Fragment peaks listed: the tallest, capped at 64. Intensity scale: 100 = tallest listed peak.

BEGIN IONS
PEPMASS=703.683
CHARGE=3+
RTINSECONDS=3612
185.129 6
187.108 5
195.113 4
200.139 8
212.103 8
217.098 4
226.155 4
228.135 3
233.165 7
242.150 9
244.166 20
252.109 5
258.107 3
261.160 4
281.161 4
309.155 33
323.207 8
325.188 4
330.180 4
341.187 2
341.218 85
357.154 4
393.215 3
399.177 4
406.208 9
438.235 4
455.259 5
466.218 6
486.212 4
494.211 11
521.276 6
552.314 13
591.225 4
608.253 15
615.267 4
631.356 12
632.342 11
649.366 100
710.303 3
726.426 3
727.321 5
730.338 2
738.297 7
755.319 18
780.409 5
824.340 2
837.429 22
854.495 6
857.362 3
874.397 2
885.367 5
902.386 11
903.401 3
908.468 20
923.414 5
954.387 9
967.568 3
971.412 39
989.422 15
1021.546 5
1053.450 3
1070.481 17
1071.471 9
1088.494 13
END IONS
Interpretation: NNQHNFFSVIAGMPPNPPK
Match confidence: firm, 99%
Lower-ranked matches: -
Matched intensity: 84%
Bond coverage: 15 of 18
Observed mass: 2108.027 Da
Order not shown by the fragments: N1-Q3, P18-K19
Assignments:
* 185.129 = int IA
* 187.108 = int SV
* 195.113 = int PP
* 212.103 = int PN
* 226.155 = y2-H2O
* 228.135 = y4++
* 242.150 = int IAG
* 244.166 = y2
* 252.109 = int HN
* 309.155 = int PPN
* 323.207 = y3-H2O
* 325.188 = y6++
* 341.218 = y3
* 357.154 = b3
* 399.177 = int HNF
* 406.208 = int PPNP
* 438.235 = y4-NH3
* 455.259 = y4
* 466.218 = a4
* 486.212 = b8-H2O++
* 494.211 = b4
* 552.314 = y5
* 591.225 = b5-NH3
* 608.253 = b5
* 632.342 = y6-NH3
* 649.366 = y6
* 738.297 = b6-NH3
* 755.319 = b6
* 780.409 = y7
* 837.429 = y8
* 874.397 = a7
* 885.367 = b7-NH3
* 902.386 = b7
* 908.468 = y9
* 971.412 = b8-H2O
* 989.422 = b8
* 1021.546 = y10
* 1070.481 = b9-H2O
* 1071.471 = b9-NH3
* 1088.494 = b9

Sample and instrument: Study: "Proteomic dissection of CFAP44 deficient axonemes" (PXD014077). The material is from Leishmania mexicana MHOM/GT/2001/U1103. The study asks how loss of the axonemal protein CFAP44 changes the protein composition of the Leishmania mexicana flagellar axoneme. Flagellar skeletons were purified from CFAP44 knockout promastigotes and the parental Cas9 T7 line and compared by label-free quantitative proteomics. Sample details: strain: MHOM/GT/2001/U1103 Cas9 T7; material: flagellar skeletons (axonemes) of promastigotes; genotype: parental (Cas9 T7); extract: detergent- and salt-insoluble flagellar skeleton fraction. Proteolytic enzyme: trypsin. The fragmentation method was HCD, and the measurements were made on Q Exactive.